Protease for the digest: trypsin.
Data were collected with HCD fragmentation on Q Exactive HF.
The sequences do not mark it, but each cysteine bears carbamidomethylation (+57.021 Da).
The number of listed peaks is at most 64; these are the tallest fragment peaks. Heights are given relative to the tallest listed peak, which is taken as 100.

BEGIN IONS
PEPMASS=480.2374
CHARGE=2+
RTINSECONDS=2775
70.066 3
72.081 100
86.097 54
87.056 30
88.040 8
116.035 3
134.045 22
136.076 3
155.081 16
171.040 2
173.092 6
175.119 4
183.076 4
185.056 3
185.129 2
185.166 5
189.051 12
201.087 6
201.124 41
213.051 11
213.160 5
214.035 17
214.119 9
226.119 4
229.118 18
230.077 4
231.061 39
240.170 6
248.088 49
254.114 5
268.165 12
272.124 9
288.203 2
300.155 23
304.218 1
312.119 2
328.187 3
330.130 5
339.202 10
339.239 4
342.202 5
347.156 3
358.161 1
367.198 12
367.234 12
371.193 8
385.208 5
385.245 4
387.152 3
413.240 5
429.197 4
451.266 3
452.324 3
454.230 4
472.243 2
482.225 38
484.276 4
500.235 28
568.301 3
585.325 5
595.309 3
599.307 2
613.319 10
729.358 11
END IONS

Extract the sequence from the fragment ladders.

The precursor has m/z 480.2374 and charge 2+, which gives a neutral mass of 958.460 Da.

y series from the C-terminal end, starting value H2O + H+ (19.018):
y1 134.045: +115.027 = D
y2 248.088: +114.043 = N
y3 347.156: +99.068 = V
From the last y ion to the whole peptide (MH+): 612.31 = unidentified residues

b series, N-terminal residue first, counted from a proton (1.007):
b2 201.087: +200.080 = a mass that would fit A + E
b3 272.124: +71.037 = A
b4 385.208: +113.084 = L/I
b5 500.235: +115.027 = D
b6 613.319: +113.084 = L/I
What is left from the last b ion to MH+ less water: 328.14 = unidentified residues

Reading, N- to C-terminus: (200.080 Da)ALDLVND (unresolved stretches are given as masses). Any L could be I.

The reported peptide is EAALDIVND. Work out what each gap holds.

The gap of 200.080 is EA, calculated 200.080.
Its calculated mass is 958.461 Da, and the precursor gives 958.460.

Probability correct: 99%
Ions assigned: [(72.08, "immonium V"), (86.10, "immonium L/I"), (248.09, "y(2)"), (201.12, "internal LD-28"), (231.06, "y(2)-17"), (482.23, "b(5)-18"), (87.06, "immonium N"), (500.24, "b(5)"), (300.16, "internal ALD"), (134.05, "y(1)"), (229.12, "internal LD"), (367.20, "b(4)-18"), (613.32, "b(6)"), (214.12, "internal VN"), (272.12, "b(3)"), (371.19, "internal AALD"), (88.04, "immonium D"), (201.09, "b(2)"), (173.09, "a(2)"), (330.13, "y(3)-17"), (585.33, "a(6)"), (413.24, "internal ALDI"), (254.11, "b(3)-18"), (213.16, "internal IV"), (185.17, "internal IV-28"), (342.20, "internal LDI"), (385.21, "b(4)"), (230.08, "y(2)-18"), (183.08, "b(2)-18"), (595.31, "b(6)-18"), (347.16, "y(3)"), (328.19, "internal DIV"), (116.04, "y(1)-18"), (185.13, "internal AL"), (472.24, "a(5)")]